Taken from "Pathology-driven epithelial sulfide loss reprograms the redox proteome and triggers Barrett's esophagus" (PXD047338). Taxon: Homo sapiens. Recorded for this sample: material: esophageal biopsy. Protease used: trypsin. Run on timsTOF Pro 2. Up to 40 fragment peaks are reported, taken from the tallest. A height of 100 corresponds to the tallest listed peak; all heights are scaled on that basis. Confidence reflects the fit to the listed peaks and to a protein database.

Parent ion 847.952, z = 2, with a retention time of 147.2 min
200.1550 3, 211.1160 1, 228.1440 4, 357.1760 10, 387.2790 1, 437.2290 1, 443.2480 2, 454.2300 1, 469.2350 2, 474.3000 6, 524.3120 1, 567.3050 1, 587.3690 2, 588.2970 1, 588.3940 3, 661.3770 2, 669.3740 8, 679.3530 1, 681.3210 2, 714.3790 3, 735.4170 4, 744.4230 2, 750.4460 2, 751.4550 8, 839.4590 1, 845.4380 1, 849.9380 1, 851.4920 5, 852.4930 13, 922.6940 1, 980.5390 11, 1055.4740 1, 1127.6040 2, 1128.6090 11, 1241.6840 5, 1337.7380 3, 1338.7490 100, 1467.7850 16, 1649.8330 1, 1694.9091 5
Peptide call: unknown